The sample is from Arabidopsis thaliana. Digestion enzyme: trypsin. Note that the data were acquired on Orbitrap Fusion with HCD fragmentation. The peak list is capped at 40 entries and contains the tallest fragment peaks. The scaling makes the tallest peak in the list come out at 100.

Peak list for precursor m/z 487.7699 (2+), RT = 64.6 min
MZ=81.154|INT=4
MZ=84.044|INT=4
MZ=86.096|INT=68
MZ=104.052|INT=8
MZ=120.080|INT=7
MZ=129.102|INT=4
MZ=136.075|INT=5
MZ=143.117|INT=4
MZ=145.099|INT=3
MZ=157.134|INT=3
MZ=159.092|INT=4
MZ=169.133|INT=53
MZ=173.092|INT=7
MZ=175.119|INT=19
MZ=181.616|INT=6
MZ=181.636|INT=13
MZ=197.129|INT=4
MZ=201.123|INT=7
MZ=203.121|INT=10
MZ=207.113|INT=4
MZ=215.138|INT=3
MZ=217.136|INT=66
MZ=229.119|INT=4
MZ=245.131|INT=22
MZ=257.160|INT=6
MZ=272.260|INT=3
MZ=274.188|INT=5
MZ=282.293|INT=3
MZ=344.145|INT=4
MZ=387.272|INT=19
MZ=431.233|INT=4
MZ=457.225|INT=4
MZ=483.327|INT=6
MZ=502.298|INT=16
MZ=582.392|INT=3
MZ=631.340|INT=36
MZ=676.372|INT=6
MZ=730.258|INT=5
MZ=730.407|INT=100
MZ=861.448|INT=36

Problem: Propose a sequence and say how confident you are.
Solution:
1) IMVEDIVR: 0.99

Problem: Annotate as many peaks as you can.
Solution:
- 84.044: imm E-H2O
- 86.096: imm L/I
- 104.052: imm M
- 175.119: y1
- 201.123: internal VE-CO
- 217.136: a2
- 229.119: internal VE
- 245.131: b2
- 257.160: y2-NH3
- 274.188: y2
- 344.145: internal VED
- 387.272: y3
- 431.233: y7++
- 502.298: y4
- 631.340: y5
- 730.407: y6
- 861.448: y7